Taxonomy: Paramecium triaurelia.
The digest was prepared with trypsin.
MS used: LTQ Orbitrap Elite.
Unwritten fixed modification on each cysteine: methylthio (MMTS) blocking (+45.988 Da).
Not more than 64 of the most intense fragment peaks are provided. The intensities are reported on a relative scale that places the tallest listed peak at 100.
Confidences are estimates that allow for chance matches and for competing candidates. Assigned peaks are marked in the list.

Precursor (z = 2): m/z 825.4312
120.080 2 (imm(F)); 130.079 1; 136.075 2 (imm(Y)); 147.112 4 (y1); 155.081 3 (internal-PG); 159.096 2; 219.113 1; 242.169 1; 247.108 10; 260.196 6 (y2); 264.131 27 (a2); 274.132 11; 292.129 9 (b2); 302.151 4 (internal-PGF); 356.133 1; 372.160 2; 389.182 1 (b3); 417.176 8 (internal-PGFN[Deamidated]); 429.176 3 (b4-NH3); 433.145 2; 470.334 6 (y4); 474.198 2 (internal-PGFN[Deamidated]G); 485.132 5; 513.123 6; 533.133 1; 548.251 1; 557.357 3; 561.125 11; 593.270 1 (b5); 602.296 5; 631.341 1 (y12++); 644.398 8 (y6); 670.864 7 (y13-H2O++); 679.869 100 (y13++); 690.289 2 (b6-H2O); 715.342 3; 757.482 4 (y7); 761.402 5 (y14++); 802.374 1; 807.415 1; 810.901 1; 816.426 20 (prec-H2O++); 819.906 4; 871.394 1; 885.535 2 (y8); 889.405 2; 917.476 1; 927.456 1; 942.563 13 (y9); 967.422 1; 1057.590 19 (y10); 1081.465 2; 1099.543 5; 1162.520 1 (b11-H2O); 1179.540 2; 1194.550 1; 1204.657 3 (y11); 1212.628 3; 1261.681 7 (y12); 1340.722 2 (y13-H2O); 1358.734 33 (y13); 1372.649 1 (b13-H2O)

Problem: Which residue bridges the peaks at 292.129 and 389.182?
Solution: The gap equals 97.053 and corresponds to proline (P), which has a residue mass of 97.053.

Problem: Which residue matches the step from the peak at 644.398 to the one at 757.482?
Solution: Spacing 113.084 -> leucine or isoleucine (L/I), residue mass 113.084.

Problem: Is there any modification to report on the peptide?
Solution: Yes, the peptide is modified: deamidation on N6.

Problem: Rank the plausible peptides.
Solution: QYPGFN[Deamidated]GQISSPILK (99%)

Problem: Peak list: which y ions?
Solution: y1, y2, y4, y6, y7, y8, y9, y10, y11, y12, y13 and y14.

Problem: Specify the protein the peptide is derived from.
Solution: Uncharacterized protein (POCTA_138.1.T1560028, A0A8S1YLJ1, Paramecium octaurelia), residues 1815 to 1829; number of other genes with the same peptide: 3.

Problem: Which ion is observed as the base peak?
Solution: You are looking at y13++ at m/z 679.869, which corresponds to the last 13 residues (PGFNGQISSPILK), charge 2+.

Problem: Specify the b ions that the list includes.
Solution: b2, b3 and b5.